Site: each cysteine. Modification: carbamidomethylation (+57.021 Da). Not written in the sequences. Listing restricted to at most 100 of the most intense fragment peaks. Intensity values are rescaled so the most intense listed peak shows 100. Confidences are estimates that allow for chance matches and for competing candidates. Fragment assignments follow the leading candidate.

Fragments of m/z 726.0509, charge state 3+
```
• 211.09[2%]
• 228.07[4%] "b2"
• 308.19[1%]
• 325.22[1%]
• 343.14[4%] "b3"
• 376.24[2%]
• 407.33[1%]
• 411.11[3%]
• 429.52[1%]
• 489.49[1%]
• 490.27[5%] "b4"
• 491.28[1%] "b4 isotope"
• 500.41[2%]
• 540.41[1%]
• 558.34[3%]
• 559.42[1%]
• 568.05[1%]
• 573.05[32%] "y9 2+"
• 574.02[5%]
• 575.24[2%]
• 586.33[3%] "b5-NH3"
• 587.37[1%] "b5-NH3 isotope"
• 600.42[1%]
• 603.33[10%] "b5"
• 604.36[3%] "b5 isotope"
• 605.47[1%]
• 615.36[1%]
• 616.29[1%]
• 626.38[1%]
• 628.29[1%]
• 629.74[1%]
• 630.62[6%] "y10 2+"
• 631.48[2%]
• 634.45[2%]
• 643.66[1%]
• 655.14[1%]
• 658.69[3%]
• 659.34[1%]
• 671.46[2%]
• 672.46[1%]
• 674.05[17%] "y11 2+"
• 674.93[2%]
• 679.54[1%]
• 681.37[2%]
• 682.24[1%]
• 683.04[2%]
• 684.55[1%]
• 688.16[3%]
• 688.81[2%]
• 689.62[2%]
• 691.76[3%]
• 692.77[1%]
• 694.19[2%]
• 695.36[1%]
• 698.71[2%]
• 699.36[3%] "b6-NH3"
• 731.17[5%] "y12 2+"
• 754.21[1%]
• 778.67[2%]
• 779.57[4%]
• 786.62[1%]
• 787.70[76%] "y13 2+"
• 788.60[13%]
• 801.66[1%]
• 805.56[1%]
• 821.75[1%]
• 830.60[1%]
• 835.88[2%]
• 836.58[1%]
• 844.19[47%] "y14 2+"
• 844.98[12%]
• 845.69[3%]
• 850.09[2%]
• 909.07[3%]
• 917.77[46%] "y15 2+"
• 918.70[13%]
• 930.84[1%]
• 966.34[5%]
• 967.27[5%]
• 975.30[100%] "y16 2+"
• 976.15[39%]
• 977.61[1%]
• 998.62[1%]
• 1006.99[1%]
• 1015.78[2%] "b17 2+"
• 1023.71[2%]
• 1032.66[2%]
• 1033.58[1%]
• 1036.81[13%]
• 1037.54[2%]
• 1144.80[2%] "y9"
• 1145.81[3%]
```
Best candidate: NLDFLINSDPNLRQEFIK
Match confidence: 99%
Not ruled out: -
Mods: none
Backbone bonds with an ion: 9 of 17
Taxon: Mesomycoplasma hyopneumoniae
Order taken from the database: N1-L2, P10-I17

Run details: Species in the dataset: Mesomycoplasma hyopneumoniae 232 and Mycoplasma feriruminatoris. Sample details: strain: 232; material: cells; medium: Hayflick medium without glucose with 0.5% sodium pyruvate; time: 48 h growth. Protease: trypsin. Which instrument and fragmentation? LTQ Orbitrap Velos and CID. Fragments were measured at unit resolution, so match them within 0.5 m/z.